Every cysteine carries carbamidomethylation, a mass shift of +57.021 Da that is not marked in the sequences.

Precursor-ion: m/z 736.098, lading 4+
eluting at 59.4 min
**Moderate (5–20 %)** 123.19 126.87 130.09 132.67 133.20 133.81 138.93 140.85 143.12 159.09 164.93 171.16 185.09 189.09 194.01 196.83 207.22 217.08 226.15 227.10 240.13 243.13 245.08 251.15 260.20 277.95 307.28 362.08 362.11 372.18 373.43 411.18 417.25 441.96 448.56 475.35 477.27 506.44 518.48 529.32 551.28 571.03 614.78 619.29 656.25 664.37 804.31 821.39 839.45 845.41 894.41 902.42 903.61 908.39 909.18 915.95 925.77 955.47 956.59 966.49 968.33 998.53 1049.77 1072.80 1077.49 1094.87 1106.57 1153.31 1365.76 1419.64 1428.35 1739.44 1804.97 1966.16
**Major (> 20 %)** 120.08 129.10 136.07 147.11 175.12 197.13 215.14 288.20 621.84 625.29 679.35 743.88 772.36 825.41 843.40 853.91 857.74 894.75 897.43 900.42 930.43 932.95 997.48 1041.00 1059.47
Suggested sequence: ELEDRFASEASGYQ[Deamidated]DNIARLEEEIR [99%]
Molecular formula: C124H193N35O48; Theoretical neutral mass: 2940.3737 Da; Share of listed intensity explained: 55%; Bond coverage: 14 of 24; Precursor neutral mass: 2940.363 Da; Stretches of unproven order: E1-L2, D4-A7, N16-E22
Marked peaks:
897.43,y(15)^2
853.91,y(14)^2
136.07,imm(Y)
288.20,y(2)
621.84,y(10)^2
743.88,y(12)^2
679.35,y(11)^2
825.41,y(13)^2
175.12,y(1)
215.14,a(2)
932.95,y(16)^2
120.08,imm(F)
1059.47,b(9)-H2O
843.40,b(7)-H2O
930.43,b(8)-H2O
900.42,y(23)^3
625.29,b(5)-H2O
772.36,b(6)-H2O
997.48,y(17)^2
1041.00,y(18)^2
243.13,b(2)
1077.49,b(9)
998.53,y(8)-NH3
245.08,int(ED)
189.09,int(SE-CO)
417.25,y(3)
845.41,y(14)-NH3^2
372.18,b(3)
217.08,int(SE)

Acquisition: Origin (species): Homo sapiens. The sample: clinical group: histologically normal; time: fetal; material: heart; extract: basic reversed-phase peptide fractionation; method: basic reversed-phase fractionation, LTQ Orbitrap Elite; fraction: 12. Proteolysis was carried out with trypsin. Precursor fragmentation: HCD.